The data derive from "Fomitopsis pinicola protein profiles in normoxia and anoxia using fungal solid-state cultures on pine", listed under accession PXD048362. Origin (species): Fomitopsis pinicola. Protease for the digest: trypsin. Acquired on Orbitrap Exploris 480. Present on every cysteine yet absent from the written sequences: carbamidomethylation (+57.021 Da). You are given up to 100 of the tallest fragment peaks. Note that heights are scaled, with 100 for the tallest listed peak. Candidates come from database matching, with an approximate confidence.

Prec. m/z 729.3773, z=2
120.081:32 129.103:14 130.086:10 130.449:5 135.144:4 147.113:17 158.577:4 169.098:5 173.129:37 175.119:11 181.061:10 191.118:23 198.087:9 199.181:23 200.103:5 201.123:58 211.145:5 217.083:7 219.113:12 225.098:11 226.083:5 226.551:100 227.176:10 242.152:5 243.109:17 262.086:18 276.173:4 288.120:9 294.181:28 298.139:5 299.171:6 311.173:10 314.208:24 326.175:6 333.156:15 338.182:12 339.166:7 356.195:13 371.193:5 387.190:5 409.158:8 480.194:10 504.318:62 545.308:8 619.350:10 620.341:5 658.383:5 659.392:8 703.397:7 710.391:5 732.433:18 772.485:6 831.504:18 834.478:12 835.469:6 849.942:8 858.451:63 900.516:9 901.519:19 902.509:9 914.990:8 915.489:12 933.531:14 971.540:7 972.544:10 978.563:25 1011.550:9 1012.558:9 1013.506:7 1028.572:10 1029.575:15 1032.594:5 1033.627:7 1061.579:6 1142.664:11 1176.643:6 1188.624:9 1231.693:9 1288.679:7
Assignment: AFNM(ox)FVLDPIFK
How sure: 99%
Close rivals: none found
Molecular formula: C71H104N14O17S | Precursor mass error: -1.7 ppm | Bond coverage: 9 of 11 | Order not shown by the fragments: A1-F2, P9-I10
Ions assigned:
ion	m/z
y1+ +K	147.113
y2+ +F	294.181
y4+ +PI	504.318
y5+ +D	619.350
y6+ +L	732.433
y7+ +V	831.504
y8+ +F	978.563
b2+ +AF	219.113
b3+ +N	333.156
b4+ +M(ox)	480.194
y1-H2O+	129.103
y1-NH3+	130.086
y2-H2O+	276.173
a2+	191.118
int. FNM(ox)	409.158
imm. F	120.081
Probably mixed in: TVLIQELINNVAK/2 at m/z 727.93, with b2+ 201.123, b3+ 314.208, y5+ 545.308, y8+ 900.516, y9+ 1028.572